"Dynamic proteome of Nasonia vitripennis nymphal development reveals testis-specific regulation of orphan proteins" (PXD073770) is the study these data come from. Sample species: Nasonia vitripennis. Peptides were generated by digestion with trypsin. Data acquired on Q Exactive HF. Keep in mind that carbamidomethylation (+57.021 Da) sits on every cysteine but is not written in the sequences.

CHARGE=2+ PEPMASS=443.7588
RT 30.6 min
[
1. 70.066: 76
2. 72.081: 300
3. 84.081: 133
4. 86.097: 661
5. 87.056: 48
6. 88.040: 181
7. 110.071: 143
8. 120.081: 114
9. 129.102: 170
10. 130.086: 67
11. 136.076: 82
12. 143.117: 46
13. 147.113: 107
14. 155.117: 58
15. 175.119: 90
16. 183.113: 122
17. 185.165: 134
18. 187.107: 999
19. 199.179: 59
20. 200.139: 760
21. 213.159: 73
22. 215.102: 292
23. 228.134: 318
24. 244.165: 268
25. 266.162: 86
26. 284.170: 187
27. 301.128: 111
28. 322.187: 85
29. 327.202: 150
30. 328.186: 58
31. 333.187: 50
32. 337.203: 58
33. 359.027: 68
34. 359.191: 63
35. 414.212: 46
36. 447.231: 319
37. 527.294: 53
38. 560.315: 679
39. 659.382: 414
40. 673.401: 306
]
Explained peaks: y1 +R 175.119, y3 +GT 333.187, y4 +N 447.231, y5 +L 560.315, y6 +V 659.382, b2 +NL 228.134, b3 +V 327.202, a1 87.056, a2 200.139, internal LV-CO 185.165, internal LV 213.159, imm(V) 72.081, imm(L/I) 86.097
Best candidate: NLVLNGTR
P(correct): 0.99
Mods: none
Calculated monoisotopic mass: 885.5032 Da
Precursor mass error: -0.2 ppm
Matched intensity: 50%
Cleavages seen: 5 of 7
Organism: Nasonia vitripennis